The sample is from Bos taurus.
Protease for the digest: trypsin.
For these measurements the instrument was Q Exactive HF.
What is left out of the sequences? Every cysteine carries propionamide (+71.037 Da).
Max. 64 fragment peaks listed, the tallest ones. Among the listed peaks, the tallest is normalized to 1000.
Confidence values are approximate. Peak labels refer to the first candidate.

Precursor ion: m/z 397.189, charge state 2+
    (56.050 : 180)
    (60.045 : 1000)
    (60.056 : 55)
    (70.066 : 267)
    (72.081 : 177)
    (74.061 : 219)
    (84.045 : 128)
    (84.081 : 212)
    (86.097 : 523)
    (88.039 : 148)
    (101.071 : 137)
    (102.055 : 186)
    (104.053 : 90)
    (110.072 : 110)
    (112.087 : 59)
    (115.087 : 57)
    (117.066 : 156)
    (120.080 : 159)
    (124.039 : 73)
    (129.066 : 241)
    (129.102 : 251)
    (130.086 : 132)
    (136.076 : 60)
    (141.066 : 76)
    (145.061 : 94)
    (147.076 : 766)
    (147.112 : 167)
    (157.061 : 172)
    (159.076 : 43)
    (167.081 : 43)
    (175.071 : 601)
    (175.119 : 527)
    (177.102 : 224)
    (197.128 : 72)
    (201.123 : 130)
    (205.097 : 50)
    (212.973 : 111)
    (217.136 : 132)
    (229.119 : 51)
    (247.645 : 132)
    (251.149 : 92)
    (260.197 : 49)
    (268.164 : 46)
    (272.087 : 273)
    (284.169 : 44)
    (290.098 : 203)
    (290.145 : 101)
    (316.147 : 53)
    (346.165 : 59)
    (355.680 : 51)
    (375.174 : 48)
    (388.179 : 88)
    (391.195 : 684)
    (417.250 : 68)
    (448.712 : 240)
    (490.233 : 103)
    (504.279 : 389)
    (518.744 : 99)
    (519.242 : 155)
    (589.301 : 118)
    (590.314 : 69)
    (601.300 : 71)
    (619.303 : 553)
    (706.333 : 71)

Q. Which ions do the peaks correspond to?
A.
ion	m/z
a1	60.05
imm(T)	74.06
imm(L/I)	86.10
imm(D)	88.04
imm(R-NH3)	112.09
a2	147.08
b2-H2O	157.06
b2	175.07
y1	175.12
int(DL-CO)	201.12
int(DL)	229.12
b3-H2O	272.09
b3	290.10
y2	290.15
int(SDL)	316.15
parent-H2O^2	388.18
y3	391.20
y4	504.28
y5-H2O	601.30
y5	619.30
y6	706.33

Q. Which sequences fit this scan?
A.
1. SSDLTDR	very high, 99%